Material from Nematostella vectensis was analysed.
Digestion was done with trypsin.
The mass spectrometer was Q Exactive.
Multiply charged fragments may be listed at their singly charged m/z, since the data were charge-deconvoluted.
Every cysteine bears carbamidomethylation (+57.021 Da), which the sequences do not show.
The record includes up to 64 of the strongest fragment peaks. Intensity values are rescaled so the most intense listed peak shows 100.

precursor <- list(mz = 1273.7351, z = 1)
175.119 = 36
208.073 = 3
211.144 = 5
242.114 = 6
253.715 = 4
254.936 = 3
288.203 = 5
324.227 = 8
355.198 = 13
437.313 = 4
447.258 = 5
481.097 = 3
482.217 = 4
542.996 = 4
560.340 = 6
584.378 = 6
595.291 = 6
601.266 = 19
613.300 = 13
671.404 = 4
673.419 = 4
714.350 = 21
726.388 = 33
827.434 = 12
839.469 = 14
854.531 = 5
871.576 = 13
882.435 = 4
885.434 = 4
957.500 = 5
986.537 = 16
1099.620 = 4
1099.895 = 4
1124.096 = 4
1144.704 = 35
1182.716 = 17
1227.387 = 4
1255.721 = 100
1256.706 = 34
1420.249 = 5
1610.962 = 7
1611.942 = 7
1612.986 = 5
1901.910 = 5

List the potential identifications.
ECLPLIIFLR, probability 0.99

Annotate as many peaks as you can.
- 175.12: y1
- 288.20: y2
- 871.58: y7
- 613.30: b5
- 726.39: b6
- 839.47: b7
- 986.54: b8
- 1099.62: b9
- 595.29: b5-H2O
- 1255.72: prec-H2O
- 1256.71: prec-NH3
- 211.14: internal LP
- 324.23: internal LPL
- 437.31: internal LPLI
- 584.38: internal PLIIF

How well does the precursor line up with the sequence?
m/z calculated: 1273.7337. Resulting error: +1.1 ppm.

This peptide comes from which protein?
40S ribosomal protein S4 (NEMVEDRAFT_v1g173646, A7SRV8), residues 40 to 49.

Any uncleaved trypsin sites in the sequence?
Count: 0.